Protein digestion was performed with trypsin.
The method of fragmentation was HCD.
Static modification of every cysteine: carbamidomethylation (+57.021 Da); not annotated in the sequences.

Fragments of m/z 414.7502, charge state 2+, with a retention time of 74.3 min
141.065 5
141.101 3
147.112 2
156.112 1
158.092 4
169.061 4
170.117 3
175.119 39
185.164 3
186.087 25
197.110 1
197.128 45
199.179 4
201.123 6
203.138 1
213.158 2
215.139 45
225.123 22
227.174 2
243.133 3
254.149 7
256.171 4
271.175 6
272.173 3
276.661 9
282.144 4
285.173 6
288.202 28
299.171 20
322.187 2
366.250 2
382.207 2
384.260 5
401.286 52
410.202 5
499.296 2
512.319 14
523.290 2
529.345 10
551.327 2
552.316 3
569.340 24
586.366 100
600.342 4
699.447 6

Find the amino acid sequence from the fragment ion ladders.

The 2+ precursor ion, m/z 414.7502, has neutral mass 827.486 Da.

y series | from C-terminus | start H2O + H+ (19.018):
y1 175.119: +156.101 = R
y2 288.202: +113.083 = L/I
y3 401.286: +113.084 = L/I
y4 529.345: +128.059 = Q
y5 586.366: +57.021 = G
y6 699.447: +113.081 = L/I
MH+ - last y ion: 129.05 = E

The spectrum is assigned to ELGQLIR, calculated mass 827.487 Da. Caveat: nothing in these steps tells L from I.

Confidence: 0.99
Ion assignments: 158.09 (y1-17) | 175.12 (y1) | 186.09 (int GQ) | 199.18 (int LI-28) | 215.14 (a2) | 225.12 (b2-18) | 227.17 (int LI) | 243.13 (b2) | 271.18 (y2-17) | 282.14 (b3-18) | 285.17 (y5-17^2+) | 288.20 (y2) | 299.17 (int LGQ) | 384.26 (y3-17) | 401.29 (y3) | 410.20 (b4-18) | 512.32 (y4-17) | 523.29 (b5-18) | 529.35 (y4) | 569.34 (y5-17) | 586.37 (y5) | 699.45 (y6)